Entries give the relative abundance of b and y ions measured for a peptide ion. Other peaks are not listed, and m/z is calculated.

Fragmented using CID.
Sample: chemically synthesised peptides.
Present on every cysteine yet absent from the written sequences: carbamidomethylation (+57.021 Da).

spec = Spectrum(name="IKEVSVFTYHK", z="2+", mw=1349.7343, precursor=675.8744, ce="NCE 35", msms={1109.563: (100, "y9"), 881.452: (73, "y7"), 619.332: (62, "y10(2+)"), 980.520: (57, "y8"), 695.351: (29, "y5"), 371.229: (25, "b3"), 548.283: (25, "y4"), 794.420: (20, "y6"), 470.297: (20, "b4"), 1204.636: (18, "b10"), 602.822: (18, "b10(2+)"), 656.398: (16, "b6"), 242.186: (13, "b2"), 447.235: (10, "y3"), 557.329: (9, "b5"), 904.514: (8, "b8"), 555.285: (8, "y9(2+)"), 803.466: (8, "b7"), 1067.577: (8, "b9"), 284.172: (6, "y2"), 441.229: (3, "y7(2+)"), 402.237: (1, "b7(2+)"), 534.292: (1, "b9(2+)"), 348.179: (1, "y5(2+)"), 1237.658: (1, "y10"), 279.168: (1, "b5(2+)")})

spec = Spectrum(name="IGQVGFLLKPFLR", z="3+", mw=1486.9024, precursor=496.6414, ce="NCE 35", msms={687.916: (100, "y12(2+)"), 659.406: (50, "y11(2+)"), 595.376: (28, "y10(2+)"), 545.842: (27, "y9(2+)"), 532.324: (12, "y4"), 660.419: (10, "y5"), 299.171: (9, "b3"), 398.240: (5, "b4"), 171.113: (5, "b2"), 443.797: (4, "y7(2+)"), 478.800: (3, "b9(2+)"), 517.331: (3, "y8(2+)"), 387.255: (2, "y6(2+)"), 828.498: (2, "b8"), 330.713: (2, "y5(2+)"), 602.330: (2, "b6"), 266.666: (1, "y4(2+)"), 715.414: (1, "b7"), 435.271: (1, "y3"), 455.261: (1, "b5"), 773.503: (1, "y6"), 956.593: (1, "b9"), 175.119: (1, "y1"), 886.587: (1, "y7"), 288.203: (1, "y2"), 1090.677: (1, "y9"), 600.861: (1, "b11(2+)"), 527.326: (1, "b10(2+)"), 1033.656: (1, "y8"), 1200.714: (1, "b11")})

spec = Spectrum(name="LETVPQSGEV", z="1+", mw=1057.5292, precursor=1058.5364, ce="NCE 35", msms={616.294: (100, "y6"), 941.457: (10, "b9"), 715.362: (4, "y7"), 816.410: (3, "y8"), 755.393: (2, "b7"), 812.415: (1, "b8"), 668.361: (1, "b6"), 443.250: (1, "b4"), 519.241: (1, "y5"), 391.182: (1, "y4"), 945.452: (1, "y9"), 540.303: (1, "b5"), 344.182: (1, "b3"), 304.150: (1, "y3")})

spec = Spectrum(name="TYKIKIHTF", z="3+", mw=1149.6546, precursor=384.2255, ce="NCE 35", msms={493.295: (100, "b8(2+)"), 443.779: (89, "y7(2+)"), 525.311: (51, "y8(2+)"), 442.771: (50, "b7(2+)"), 267.134: (35, "y2"), 166.086: (35, "y1"), 517.277: (17, "y4"), 265.118: (16, "b2"), 506.297: (8, "b4"), 317.700: (7, "b5(2+)"), 323.190: (5, "y5(2+)"), 758.456: (4, "y6"), 404.193: (4, "y3"), 259.142: (3, "y4(2+)"), 645.372: (3, "y5"), 393.213: (3, "b3"), 634.392: (2, "b5"), 197.110: (1, "b3(2+)"), 884.535: (1, "b7"), 379.732: (1, "y6(2+)"), 747.476: (1, "b6"), 886.551: (1, "y7")})

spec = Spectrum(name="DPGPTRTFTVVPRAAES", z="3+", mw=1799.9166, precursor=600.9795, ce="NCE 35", msms={630.321: (100, "y6"), 766.415: (40, "y14(2+)"), 794.926: (39, "y15(2+)"), 536.775: (35, "b10(2+)"), 848.444: (26, "b16(2+)"), 729.389: (21, "y7"), 586.309: (18, "b11(2+)"), 436.717: (11, "b8(2+)"), 828.457: (11, "y8"), 783.923: (10, "b15(2+)"), 1072.542: (9, "b10"), 872.426: (9, "b8"), 589.314: (8, "y11(2+)"), 538.790: (7, "y10(2+)"), 315.664: (7, "y6(2+)"), 929.505: (6, "y9"), 365.198: (6, "y7(2+)"), 973.474: (4, "b9"), 465.256: (4, "y9(2+)"), 533.268: (3, "y5"), 270.108: (3, "b3"), 213.087: (3, "b2"), 624.310: (3, "b6"), 725.358: (2, "b7"), 667.365: (2, "y12(2+)"), 717.889: (2, "y13(2+)"), 1171.611: (2, "b11"), 414.732: (2, "y8(2+)"), 843.452: (2, "y16(2+)"), 748.404: (1, "b14(2+)"), 468.209: (1, "b5"), 367.161: (1, "b4"), 363.182: (1, "b7(2+)"), 235.092: (1, "y2"), 634.835: (1, "b12(2+)"), 1076.573: (1, "y10"), 377.167: (1, "y4"), 267.138: (1, "y5(2+)"), 1177.621: (1, "y11")})

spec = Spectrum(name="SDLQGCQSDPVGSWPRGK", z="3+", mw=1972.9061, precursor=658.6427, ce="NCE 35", msms={765.860: (100, "y14(2+)"), 829.889: (31, "y15(2+)"), 492.275: (15, "y9(2+)"), 737.349: (11, "y13(2+)"), 886.431: (11, "y16(2+)"), 886.489: (11, "y8"), 593.304: (10, "y11(2+)"), 444.209: (6, "b4"), 914.408: (5, "b17(2+)"), 549.788: (4, "y10(2+)"), 643.367: (4, "y5"), 457.288: (4, "y4"), 316.150: (4, "b3"), 983.542: (4, "y9"), 991.379: (3, "b9"), 787.421: (3, "y7"), 394.214: (2, "y7(2+)"), 789.320: (2, "b7"), 501.230: (2, "b5"), 322.187: (1, "y5(2+)"), 885.897: (1, "b16(2+)"), 1187.500: (1, "b11"), 730.399: (1, "y6"), 876.352: (1, "b8"), 365.703: (1, "y6(2+)"), 203.066: (1, "b2"), 1331.553: (1, "b13"), 360.235: (1, "y3"), 1313.660: (1, "y12"), 1088.431: (1, "b10"), 1185.601: (1, "y11"), 1098.569: (1, "y10"), 1244.521: (1, "b12"), 661.261: (1, "b6"), 204.134: (1, "y2"), 229.148: (1, "y4(2+)")})

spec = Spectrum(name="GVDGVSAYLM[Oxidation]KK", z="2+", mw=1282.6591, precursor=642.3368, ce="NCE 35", msms={856.460: (100, "y7"), 506.778: (68, "y9(2+)"), 564.292: (57, "y10(2+)"), 698.391: (23, "y5"), 769.428: (20, "y6"), 535.327: (12, "y4"), 329.146: (12, "b4"), 428.214: (11, "b5"), 1127.577: (10, "y10"), 422.243: (9, "y3"), 428.733: (9, "y7(2+)"), 955.528: (7, "y8"), 272.124: (7, "b3"), 1012.550: (6, "y9"), 478.268: (4, "y8(2+)"), 275.208: (3, "y2"), 1137.561: (3, "b11"), 515.246: (3, "b6"), 613.826: (3, "y11(2+)"), 862.430: (2, "b9"), 749.346: (2, "b8"), 586.283: (2, "b7"), 1009.466: (2, "b10"), 569.284: (1, "b11(2+)"), 385.217: (1, "y6(2+)"), 1226.645: (1, "y11")})

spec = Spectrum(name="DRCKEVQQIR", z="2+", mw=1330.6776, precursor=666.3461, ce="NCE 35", msms={608.833: (100, "y9(2+)"), 643.389: (12, "y5"), 1060.557: (6, "y8"), 1157.573: (4, "b9"), 900.526: (4, "y7"), 772.431: (4, "y6"), 560.261: (3, "b4"), 689.304: (3, "b5"), 544.320: (2, "y4"), 579.290: (2, "b9(2+)"), 272.135: (2, "b2"), 1044.489: (2, "b8"), 916.431: (2, "b7"), 788.372: (1, "b6"), 416.262: (1, "y3"), 530.782: (1, "y8(2+)"), 432.166: (1, "b3"), 288.203: (1, "y2"), 522.748: (1, "b8(2+)"), 345.155: (1, "b5(2+)"), 322.198: (1, "y5(2+)")})

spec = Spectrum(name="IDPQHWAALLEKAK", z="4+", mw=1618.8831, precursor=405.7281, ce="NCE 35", msms={464.598: (100, "y12(3+)"), 502.940: (14, "y13(3+)"), 229.118: (9, "b2"), 588.372: (1, "y5"), 583.838: (1, "y10(2+)"), 475.287: (1, "y4"), 515.308: (1, "y9(2+)"), 346.245: (1, "y3"), 389.188: (1, "b6(2+)"), 389.561: (1, "y10(3+)"), 460.225: (1, "b8(2+)"), 701.456: (1, "y6"), 351.231: (1, "y6(2+)"), 422.269: (1, "y8(2+)"), 516.767: (1, "b9(2+)"), 772.493: (1, "y7"), 343.875: (1, "y9(3+)"), 294.689: (1, "y5(2+)"), 919.442: (1, "b8"), 432.247: (1, "y11(3+)"), 296.148: (1, "b5(2+)"), 647.867: (1, "y11(2+)"), 218.150: (1, "y2"), 454.230: (1, "b4"), 147.113: (1, "y1"), 159.101: (1, "y4(3+)"), 258.169: (1, "y7(3+)"), 173.626: (1, "y3(2+)"), 491.933: (1, "b13(3+)"), 591.289: (1, "b5"), 843.530: (1, "y8"), 468.254: (1, "b12(3+)"), 326.171: (1, "b3"), 696.393: (1, "y12(2+)"), 238.147: (1, "y4(2+)"), 424.706: (1, "b7(2+)"), 573.309: (1, "b10(2+)"), 1032.526: (1, "b9"), 1145.610: (1, "b10"), 737.396: (1, "b13(2+)"), 234.490: (1, "y6(3+)"), 1029.609: (1, "y9")})

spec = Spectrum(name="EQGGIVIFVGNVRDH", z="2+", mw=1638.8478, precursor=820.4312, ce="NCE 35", msms={943.474: (100, "y8"), 943.525: (100, "b9"), 697.338: (81, "y6"), 697.388: (81, "b7"), 1056.558: (61, "y9"), 1155.627: (43, "y10"), 796.406: (31, "y7"), 691.881: (14, "y13(2+)"), 755.910: (9, "y14(2+)"), 427.205: (9, "y3"), 640.316: (8, "y5"), 1484.786: (8, "b14"), 584.304: (7, "b6"), 526.273: (6, "y4"), 1382.754: (5, "y13"), 844.456: (4, "b8"), 485.235: (4, "b5"), 663.370: (4, "y12(2+)"), 578.317: (4, "y10(2+)"), 1000.546: (3, "b10"), 1369.759: (3, "b13"), 634.859: (3, "y11(2+)"), 528.783: (2, "y9(2+)"), 1213.658: (2, "b12"), 1268.711: (2, "y11"), 271.104: (1, "y2"), 1114.589: (1, "b11"), 742.896: (1, "b14(2+)"), 1325.732: (1, "y12"), 258.108: (1, "b2"), 372.151: (1, "b4"), 472.241: (1, "y8(2+)"), 685.383: (1, "b13(2+)"), 315.130: (1, "b3")})

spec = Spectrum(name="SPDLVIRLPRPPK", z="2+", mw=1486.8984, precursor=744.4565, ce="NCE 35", msms={594.901: (100, "y10(2+)"), 700.940: (21, "y12(2+)"), 652.414: (19, "y11(2+)"), 574.351: (19, "b10(2+)"), 707.456: (17, "y6"), 1147.695: (14, "b10"), 341.218: (14, "y3"), 671.404: (9, "b12(2+)"), 894.541: (8, "b8"), 781.457: (8, "b7"), 512.271: (6, "b5"), 300.119: (5, "b3"), 413.203: (5, "b4"), 625.356: (4, "b6"), 538.359: (3, "y9(2+)"), 863.557: (3, "y7"), 622.877: (2, "b11(2+)"), 1341.800: (2, "b12"), 432.282: (2, "y7(2+)"), 497.319: (2, "y4"), 244.166: (2, "y2"), 447.774: (1, "b8(2+)"), 488.824: (1, "y8(2+)"), 1075.710: (1, "y9"), 496.300: (1, "b9(2+)"), 991.594: (1, "b9"), 976.641: (1, "y8"), 391.232: (1, "b7(2+)"), 1303.821: (1, "y11"), 354.232: (1, "y6(2+)")})

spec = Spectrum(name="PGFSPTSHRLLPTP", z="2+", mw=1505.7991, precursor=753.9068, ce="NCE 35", msms={696.375: (100, "b13(2+)"), 696.440: (100, "y6"), 1193.643: (59, "b11"), 597.325: (42, "b11(2+)"), 1118.632: (36, "y10"), 645.851: (29, "b12(2+)"), 705.380: (25, "y13(2+)"), 674.314: (23, "b7"), 314.171: (14, "y3"), 676.870: (12, "y12(2+)"), 603.336: (11, "y11(2+)"), 967.474: (8, "b9"), 833.499: (7, "y7"), 811.373: (7, "b8"), 389.182: (7, "b4"), 559.819: (6, "y10(2+)"), 1080.558: (6, "b10"), 920.531: (6, "y8"), 587.282: (6, "b6"), 1021.579: (6, "y9"), 1205.664: (5, "y11"), 427.255: (5, "y4"), 540.339: (5, "y5"), 540.783: (5, "b10(2+)"), 511.293: (4, "y9(2+)"), 484.241: (3, "b9(2+)"), 486.235: (2, "b5"), 302.150: (2, "b3"), 417.253: (2, "y7(2+)"), 1352.732: (2, "y12"), 1409.754: (1, "y13"), 406.190: (1, "b8(2+)"), 217.118: (1, "y2"), 1290.695: (1, "b12")})